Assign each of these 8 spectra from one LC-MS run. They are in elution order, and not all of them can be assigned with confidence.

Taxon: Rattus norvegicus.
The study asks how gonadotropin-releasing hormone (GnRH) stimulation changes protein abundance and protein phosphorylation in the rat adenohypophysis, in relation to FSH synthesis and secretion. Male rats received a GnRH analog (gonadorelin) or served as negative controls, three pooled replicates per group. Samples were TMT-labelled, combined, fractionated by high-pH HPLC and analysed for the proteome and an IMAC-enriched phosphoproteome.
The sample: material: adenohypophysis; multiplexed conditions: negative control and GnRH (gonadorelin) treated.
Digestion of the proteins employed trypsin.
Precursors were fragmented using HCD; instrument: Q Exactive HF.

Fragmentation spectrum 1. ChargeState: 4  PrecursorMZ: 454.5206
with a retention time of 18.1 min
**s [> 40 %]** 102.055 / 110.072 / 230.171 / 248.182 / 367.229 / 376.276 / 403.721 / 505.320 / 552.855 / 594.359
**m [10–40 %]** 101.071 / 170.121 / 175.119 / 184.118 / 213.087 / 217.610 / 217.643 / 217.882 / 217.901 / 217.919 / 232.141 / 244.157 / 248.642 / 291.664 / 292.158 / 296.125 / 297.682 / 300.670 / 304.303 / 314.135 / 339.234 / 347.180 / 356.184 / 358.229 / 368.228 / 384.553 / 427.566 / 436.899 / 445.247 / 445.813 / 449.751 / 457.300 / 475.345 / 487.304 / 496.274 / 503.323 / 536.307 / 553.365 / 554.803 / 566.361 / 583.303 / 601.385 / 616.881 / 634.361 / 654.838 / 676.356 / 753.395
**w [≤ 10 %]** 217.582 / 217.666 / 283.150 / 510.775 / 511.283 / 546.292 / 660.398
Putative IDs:
#1 [+229.1629]-HK[+229.1629]VADEDSVK[+229.1629] - 55%
#2 something else - 45%
Measured neutral mass: 1814.053 Da
Fragment matches:
mz,ion
102.055,imm(E)
110.072,imm(H)
184.118,b1++
230.171,whole tag
339.234,a1
367.229,b1
376.276,y1
475.345,y2
546.292,y8++

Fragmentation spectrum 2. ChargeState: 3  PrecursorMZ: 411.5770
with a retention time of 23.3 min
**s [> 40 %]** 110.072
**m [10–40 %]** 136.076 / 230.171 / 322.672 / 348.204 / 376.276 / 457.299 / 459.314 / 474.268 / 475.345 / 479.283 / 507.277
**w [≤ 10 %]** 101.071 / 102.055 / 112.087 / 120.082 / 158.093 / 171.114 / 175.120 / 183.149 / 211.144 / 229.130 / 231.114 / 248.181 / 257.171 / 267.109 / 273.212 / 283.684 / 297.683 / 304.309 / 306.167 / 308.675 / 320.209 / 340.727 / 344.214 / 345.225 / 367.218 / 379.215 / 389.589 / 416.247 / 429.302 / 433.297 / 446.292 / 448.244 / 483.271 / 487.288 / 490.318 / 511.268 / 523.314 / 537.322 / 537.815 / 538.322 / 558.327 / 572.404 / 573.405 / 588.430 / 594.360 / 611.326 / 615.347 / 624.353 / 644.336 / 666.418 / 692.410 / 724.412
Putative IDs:
#1 [+229.1629]-WAAGQNK[+229.1629] - 85%
#2 something else - 15%
Calculated mass: 1231.7079 Da
Source protein: Endothelial differentiation-related factor 1 (Edf1, P69736)
Protein positions: 44-50
Measured neutral mass: 1231.709 Da
Fragment matches:
mz,ion
101.071,imm(Q)
230.171,whole tag
376.276,y1
416.247,b1
487.288,b2
490.318,y2
558.327,b3
615.347,b4

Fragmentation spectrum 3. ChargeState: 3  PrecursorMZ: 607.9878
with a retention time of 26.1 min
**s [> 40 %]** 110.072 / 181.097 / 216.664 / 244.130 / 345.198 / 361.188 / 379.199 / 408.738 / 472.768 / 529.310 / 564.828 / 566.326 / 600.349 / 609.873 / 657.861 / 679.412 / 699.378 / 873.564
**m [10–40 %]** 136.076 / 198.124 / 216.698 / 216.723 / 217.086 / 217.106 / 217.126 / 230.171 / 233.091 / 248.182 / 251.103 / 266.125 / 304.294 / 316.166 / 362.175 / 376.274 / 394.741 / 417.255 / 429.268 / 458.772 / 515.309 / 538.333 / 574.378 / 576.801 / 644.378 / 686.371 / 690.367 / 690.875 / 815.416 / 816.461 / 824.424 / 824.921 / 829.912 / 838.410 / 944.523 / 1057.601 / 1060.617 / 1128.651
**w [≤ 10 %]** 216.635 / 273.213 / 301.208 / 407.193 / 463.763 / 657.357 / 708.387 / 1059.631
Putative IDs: unassigned
Measured neutral mass: 1820.942 Da

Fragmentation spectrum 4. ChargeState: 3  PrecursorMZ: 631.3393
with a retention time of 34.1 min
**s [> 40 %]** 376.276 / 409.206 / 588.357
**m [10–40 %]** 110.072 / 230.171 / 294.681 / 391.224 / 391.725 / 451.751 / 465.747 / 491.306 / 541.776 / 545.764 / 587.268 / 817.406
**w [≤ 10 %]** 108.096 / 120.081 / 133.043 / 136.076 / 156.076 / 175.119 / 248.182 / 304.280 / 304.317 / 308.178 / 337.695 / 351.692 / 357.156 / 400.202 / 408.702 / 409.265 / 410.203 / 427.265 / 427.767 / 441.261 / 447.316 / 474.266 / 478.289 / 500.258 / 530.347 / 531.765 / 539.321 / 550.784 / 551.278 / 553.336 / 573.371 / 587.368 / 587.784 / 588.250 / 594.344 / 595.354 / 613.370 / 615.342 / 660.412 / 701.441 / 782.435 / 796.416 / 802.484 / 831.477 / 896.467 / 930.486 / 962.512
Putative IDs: unknown
Measured neutral mass: 1890.996 Da

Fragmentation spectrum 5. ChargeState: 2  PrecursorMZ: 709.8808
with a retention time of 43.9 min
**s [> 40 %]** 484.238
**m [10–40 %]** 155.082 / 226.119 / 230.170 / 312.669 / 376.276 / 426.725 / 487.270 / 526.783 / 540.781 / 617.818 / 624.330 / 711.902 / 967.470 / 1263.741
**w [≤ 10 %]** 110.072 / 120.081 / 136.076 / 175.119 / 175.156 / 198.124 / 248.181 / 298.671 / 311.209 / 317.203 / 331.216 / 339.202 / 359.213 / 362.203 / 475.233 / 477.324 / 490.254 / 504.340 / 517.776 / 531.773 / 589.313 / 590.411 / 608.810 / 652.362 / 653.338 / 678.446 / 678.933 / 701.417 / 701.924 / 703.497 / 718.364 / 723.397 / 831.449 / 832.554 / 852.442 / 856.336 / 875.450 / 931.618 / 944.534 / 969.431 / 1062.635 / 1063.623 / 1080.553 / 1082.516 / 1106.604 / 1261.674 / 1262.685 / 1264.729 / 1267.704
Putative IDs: no confident match
Measured neutral mass: 1417.747 Da

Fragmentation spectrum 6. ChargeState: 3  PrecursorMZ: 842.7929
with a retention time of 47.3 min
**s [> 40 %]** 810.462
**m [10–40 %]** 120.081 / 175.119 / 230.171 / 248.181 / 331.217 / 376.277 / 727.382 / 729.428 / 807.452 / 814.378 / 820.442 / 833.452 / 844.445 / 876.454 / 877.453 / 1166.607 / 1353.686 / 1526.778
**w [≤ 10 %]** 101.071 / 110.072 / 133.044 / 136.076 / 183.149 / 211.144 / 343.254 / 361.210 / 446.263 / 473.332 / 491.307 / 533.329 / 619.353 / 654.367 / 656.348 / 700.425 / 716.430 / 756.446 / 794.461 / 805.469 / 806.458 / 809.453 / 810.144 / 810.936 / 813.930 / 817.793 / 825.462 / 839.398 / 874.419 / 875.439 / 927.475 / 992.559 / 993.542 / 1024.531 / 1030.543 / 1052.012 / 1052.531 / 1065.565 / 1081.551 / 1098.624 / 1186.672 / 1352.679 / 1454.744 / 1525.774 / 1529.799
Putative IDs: unidentified
Measured neutral mass: 2525.357 Da

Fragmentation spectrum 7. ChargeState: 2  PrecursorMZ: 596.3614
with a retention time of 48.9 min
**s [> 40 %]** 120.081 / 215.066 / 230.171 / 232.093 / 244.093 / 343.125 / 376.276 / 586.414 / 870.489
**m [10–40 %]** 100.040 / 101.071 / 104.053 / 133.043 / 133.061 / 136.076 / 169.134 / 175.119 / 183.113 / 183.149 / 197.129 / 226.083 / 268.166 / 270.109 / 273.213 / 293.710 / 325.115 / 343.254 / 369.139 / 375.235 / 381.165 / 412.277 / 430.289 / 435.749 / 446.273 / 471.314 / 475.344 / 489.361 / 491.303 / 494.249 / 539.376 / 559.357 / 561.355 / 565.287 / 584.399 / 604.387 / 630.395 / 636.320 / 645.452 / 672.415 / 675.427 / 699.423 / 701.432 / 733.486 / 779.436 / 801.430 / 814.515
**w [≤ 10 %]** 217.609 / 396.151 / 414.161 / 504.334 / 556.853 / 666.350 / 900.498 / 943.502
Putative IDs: no reliable match
Measured neutral mass: 1190.708 Da

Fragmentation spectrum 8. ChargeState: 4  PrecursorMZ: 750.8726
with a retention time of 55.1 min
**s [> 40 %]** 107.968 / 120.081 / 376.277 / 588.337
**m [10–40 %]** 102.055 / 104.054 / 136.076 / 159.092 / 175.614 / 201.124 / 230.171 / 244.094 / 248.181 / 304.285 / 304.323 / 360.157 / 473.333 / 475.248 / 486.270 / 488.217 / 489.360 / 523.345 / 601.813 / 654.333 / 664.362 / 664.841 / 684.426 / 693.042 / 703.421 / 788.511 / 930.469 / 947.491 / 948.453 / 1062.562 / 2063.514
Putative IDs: not identified
Measured neutral mass: 2999.461 Da